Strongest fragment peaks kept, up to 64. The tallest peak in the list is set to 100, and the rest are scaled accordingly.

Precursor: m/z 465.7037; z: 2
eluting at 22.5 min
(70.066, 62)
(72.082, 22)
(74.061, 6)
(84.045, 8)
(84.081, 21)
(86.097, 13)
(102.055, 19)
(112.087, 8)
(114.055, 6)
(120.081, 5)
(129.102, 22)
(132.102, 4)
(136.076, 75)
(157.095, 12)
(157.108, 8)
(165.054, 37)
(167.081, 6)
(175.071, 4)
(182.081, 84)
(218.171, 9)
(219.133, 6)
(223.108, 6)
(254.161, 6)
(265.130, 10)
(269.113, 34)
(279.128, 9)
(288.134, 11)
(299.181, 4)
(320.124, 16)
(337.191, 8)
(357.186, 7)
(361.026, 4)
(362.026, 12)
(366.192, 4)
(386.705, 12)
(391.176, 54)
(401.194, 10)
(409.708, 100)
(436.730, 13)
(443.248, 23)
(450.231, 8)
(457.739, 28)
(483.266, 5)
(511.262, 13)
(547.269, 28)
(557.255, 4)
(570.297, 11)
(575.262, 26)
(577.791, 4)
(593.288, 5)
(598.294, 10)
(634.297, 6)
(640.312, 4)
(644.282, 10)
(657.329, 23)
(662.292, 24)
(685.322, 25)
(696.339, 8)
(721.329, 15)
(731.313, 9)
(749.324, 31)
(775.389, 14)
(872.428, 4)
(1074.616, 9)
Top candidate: RSM(+15.99)PSSSY
Confidence in the match: 0.95
Could also be: none in contention
Modifications: oxidation on M3 | Calculated monoisotopic mass: 929.3913 Da | Precursor error: +1.7 ppm | Cleavages seen: 4 of 7 | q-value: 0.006 | Protein match: Ubiquitin-like protein 7 (UBL7, Q96S82) | Residues: 210-217 | Neutral mass: 929.393 Da | Stretches of unproven order: R1-M3, P4-S5
Assigned peaks:
imm(P)	70.066
imm(R-NH3)	112.087
imm(Y)	136.076
y1	182.081
y2	269.113
b5-H2O 2+	279.128
b5 2+	288.134
b3	391.176
b5-CH4SO	511.262
a5	547.269
b5-H2O	557.255
b5	575.262
b6-CH4SO	598.294
a6	634.297
b6-H2O	644.282
b6	662.292
b7-CH4SO	685.322
a7	721.329
b7-H2O	731.313
b7	749.324

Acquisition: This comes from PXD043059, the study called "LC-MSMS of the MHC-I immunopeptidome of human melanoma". Biological source: Homo sapiens. Recorded for this sample: extract: MHC class I immunoprecipitated peptides. Undigested sample; no protease applied. The mass spectrometer used for acquisition was orbitrap.